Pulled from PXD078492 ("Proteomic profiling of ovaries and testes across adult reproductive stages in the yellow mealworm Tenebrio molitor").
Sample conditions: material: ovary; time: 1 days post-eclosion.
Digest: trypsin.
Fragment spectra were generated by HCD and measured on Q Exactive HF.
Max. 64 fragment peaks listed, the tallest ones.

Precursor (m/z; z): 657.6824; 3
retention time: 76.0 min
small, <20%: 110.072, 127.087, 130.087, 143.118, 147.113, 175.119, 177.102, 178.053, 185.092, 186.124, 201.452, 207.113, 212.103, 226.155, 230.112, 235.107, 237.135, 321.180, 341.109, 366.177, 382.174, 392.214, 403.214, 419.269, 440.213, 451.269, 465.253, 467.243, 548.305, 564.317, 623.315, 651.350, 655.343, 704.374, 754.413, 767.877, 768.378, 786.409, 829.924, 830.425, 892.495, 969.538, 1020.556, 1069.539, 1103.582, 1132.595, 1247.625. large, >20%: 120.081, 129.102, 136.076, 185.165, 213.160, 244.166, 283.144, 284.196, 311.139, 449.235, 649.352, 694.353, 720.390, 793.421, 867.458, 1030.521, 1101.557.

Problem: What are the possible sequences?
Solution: VHEVVSATQQVVAGDIYR
P(correct): 0.99

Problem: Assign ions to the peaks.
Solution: Imm-Y at 136.076, y7 at 793.421, y6 at 694.353, y5 at 623.315, y1 at 175.119, Imm-H at 110.072, y8 at 892.495, b5 at 564.317, y3 at 451.269, b2 at 237.135, y13²⁺ at 704.374, b8-H2O²⁺ at 403.214, b3 at 366.177, b4 at 465.253, b6 at 651.350, b9-H2O²⁺ at 467.243, y9 at 1020.556
Another precursor seems to contribute: VIAYFATVGASSK [z=2] - y1 at 147.113, b2 at 213.160, b3 at 284.196, y3 at 321.180, y4 at 392.214, y5 at 449.235, y6 at 548.305, y7 at 649.352, y8 at 720.390, y9 at 867.458, y10 at 1030.521, y11 at 1101.557